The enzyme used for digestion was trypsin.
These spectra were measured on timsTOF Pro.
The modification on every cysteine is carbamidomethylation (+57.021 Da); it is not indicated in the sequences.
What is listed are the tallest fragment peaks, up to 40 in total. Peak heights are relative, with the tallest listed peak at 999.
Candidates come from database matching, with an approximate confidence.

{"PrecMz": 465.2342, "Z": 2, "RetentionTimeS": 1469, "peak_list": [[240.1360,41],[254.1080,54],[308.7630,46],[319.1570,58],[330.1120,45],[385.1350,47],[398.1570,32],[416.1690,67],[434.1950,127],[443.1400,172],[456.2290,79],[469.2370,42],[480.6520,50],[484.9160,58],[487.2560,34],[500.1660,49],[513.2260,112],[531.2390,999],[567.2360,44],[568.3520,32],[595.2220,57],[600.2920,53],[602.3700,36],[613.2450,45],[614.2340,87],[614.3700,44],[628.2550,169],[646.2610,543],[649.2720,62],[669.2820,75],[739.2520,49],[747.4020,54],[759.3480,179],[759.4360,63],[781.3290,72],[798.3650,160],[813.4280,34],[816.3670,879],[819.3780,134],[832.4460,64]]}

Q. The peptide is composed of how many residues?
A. A total of 9 residues.

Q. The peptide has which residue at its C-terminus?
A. It is lysine (K).

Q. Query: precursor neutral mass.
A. Neutral mass = 2 × (m/z − 1.00728) = 928.454 Da.

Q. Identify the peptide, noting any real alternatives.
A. LGIDPDDGK
Est. probability: 0.99

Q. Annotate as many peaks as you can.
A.
319.16 y3
434.20 y4
531.24 y5
646.26 y6
759.35 y7
816.37 y8
416.17 y4-H2O
513.23 y5-H2O
628.26 y6-H2O
798.37 y8-H2O
456.23 parent-H2O^2+
385.14 int(PDDG)
443.14 int(DPDD)

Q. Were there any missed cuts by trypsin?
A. None present.

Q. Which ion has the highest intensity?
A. The ion y5 accounts for m/z 531.2390: the last 5 residues (PDDGK), charge 1+.